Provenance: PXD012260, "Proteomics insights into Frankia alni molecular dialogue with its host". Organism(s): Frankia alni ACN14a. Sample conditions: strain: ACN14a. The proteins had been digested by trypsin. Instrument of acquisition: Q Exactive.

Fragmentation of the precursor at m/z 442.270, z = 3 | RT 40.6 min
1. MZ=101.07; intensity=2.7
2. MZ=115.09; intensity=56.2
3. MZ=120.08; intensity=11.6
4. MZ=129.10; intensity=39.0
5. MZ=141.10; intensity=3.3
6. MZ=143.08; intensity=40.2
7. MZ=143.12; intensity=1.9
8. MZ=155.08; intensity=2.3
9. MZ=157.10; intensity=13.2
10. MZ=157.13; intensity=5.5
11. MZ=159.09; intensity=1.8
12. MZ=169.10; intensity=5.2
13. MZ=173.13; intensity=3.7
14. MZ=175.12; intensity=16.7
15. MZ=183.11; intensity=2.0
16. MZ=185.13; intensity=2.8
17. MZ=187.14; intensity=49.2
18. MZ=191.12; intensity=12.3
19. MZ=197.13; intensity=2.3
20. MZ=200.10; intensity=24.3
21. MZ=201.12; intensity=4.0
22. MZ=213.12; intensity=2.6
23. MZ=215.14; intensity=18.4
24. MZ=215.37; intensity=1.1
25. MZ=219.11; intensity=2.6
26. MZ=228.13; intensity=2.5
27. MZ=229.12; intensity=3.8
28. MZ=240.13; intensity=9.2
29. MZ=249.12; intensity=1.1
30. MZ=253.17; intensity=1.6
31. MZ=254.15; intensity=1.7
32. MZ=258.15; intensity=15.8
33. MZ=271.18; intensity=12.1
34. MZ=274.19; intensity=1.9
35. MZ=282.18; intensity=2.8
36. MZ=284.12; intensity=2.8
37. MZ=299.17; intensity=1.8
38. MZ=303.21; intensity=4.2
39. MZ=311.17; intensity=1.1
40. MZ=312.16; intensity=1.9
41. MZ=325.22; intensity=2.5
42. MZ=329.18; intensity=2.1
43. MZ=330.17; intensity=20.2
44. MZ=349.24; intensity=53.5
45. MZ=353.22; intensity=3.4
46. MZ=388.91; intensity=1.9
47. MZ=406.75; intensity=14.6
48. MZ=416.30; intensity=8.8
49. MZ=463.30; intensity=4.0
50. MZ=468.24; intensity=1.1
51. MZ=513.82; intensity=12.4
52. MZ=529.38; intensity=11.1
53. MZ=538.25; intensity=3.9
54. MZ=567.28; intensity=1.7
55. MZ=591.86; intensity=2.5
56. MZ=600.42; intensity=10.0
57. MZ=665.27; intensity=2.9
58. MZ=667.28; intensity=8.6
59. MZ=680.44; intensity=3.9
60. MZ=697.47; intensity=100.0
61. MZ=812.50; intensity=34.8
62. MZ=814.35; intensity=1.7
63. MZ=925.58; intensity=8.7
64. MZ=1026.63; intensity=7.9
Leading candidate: AAGVTLDPALLKR
Confidence in the match: 99%
Modifications: none
Calculated monoisotopic mass: 1323.7874 Da
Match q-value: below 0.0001
Protein: Potassium channel beta chain (FRAAL5130, Q0RFH3)
Location: 297-309
Species: Frankia alni
Precursor neutral mass: 1323.788 Da
Order not fixed by the main ion series: none
Peak identities: 115.09 -> a2; 129.10 -> internal GV-CO; 141.10 -> internal PA-CO; 143.08 -> b2; 157.10 -> internal GV; 157.13 -> internal AL-CO; 169.10 -> internal PA; 173.13 -> internal VT-CO; 175.12 -> y1; 183.11 -> internal VT-H2O; 185.13 -> internal AL; 187.14 -> internal TL-CO; 197.13 -> internal TL-H2O; 200.10 -> b3; 201.12 -> internal VT; 215.14 -> internal TL; 228.13 -> internal AGV; 229.12 -> internal LD; 240.13 -> internal GVT-H2O; 258.15 -> internal GVT; 271.18 -> a4; 282.18 -> internal PAL; 284.12 -> internal DPA; 299.17 -> b4; 303.21 -> y2; 312.16 -> internal TLD-H2O; 329.18 -> internal AGVT; 330.17 -> internal TLD; 349.24 -> y6^2; 406.75 -> y7^2; 416.30 -> y3; 463.30 -> y8^2; 513.82 -> y9^2; 529.38 -> y4; 591.86 -> y11^2; 600.42 -> y5; 680.44 -> y6-NH3; 697.47 -> y6; 812.50 -> y7; 925.58 -> y8; 1026.63 -> y9